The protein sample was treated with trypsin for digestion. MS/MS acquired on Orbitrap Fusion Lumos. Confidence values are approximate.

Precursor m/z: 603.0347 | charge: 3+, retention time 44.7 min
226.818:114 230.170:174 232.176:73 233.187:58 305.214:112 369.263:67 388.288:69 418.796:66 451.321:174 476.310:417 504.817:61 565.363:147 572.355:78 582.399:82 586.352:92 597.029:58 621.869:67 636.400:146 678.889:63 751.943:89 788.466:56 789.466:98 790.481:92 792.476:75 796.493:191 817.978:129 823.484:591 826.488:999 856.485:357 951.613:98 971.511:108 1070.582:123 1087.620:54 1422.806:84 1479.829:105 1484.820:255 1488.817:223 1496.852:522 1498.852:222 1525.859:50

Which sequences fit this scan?
[TMTpro]-K[TMTpro]VN[Deamidated]GYANK[TMTpro]
ID confidence: 99%
Also possible: none found

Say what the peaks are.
{"451.321": "y1", "565.363": "y2", "636.400": "y3", "856.485": "y5", "971.511": "y6", "1070.582": "y7", "369.263": "b1++", "418.796": "b2++", "951.613": "b3", "476.310": "b3++", "504.817": "b4++", "586.352": "b5++", "621.869": "b6++", "678.889": "b7++", "597.029": "precursor-H2O+++", "305.214": "cleaved tag"}

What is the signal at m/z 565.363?
m/z 565.363 is assigned as y2, that is, the last 2 residues (NK), charge 1+.

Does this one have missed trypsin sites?
Yes: after K1 (1 in all).

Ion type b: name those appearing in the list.
b1, b2, b3, b4, b5, b6 and b7.

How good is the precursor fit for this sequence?
The mass error is +0.1 ppm, as the calculated m/z is 603.0346.